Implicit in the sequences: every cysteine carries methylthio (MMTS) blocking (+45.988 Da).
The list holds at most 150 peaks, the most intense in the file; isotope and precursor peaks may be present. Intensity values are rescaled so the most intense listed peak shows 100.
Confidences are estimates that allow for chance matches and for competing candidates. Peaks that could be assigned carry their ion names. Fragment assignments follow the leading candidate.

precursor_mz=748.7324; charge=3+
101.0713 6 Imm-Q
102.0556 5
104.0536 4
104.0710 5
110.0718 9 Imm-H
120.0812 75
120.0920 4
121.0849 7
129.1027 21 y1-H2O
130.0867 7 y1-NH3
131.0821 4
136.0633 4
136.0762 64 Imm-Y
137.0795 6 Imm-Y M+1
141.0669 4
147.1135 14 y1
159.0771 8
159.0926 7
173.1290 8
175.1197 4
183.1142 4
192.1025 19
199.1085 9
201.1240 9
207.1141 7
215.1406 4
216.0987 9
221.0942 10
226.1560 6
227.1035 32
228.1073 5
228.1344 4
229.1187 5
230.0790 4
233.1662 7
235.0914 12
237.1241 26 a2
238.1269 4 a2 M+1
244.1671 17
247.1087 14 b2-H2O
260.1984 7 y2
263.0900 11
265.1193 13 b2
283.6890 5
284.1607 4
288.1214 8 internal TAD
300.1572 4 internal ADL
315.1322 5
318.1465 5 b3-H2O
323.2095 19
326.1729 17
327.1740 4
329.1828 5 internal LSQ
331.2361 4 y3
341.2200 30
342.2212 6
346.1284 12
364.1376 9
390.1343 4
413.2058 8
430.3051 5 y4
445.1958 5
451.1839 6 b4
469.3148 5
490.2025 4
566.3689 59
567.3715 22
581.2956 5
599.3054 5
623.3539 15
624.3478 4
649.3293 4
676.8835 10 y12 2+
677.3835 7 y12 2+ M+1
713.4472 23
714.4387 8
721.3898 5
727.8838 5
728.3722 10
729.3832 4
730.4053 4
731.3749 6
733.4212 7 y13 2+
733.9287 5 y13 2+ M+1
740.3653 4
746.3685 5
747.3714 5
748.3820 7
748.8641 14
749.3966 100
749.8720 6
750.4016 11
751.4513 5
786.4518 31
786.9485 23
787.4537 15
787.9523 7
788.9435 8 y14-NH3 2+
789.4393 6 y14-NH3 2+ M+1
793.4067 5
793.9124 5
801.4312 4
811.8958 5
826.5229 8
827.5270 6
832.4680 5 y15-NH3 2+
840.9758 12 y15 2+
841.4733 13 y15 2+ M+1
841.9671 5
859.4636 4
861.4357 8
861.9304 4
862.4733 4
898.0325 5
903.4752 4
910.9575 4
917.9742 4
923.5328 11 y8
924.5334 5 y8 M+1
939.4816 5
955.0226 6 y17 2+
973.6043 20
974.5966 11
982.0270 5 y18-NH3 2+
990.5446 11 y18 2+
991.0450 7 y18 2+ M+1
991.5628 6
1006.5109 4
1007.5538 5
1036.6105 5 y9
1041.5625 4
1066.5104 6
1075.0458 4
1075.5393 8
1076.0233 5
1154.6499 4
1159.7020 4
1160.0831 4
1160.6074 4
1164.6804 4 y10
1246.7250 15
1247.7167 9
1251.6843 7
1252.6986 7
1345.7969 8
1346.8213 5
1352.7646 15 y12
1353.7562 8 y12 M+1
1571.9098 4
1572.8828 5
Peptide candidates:
- YTADLSQITSQIHQLDVALK [99%]
Chemical formula: C99H162N26O33
Theoretical neutral mass: 2243.1798 Da
Error: -2.0 ppm
Intensity explained: 26%
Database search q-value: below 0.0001
From protein: Endoplasmic reticulum junction formation protein lunapark (LNP1, P38878)
Protein positions: 22-41
Species: Saccharomyces cerevisiae
Neutral mass: 2243.175 Da

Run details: The sample was taken from Saccharomyces cerevisiae. The sample: material: mitochondria; method: Orbitrap Exploris 480, DDA positive mode. The digesting enzyme was trypsin.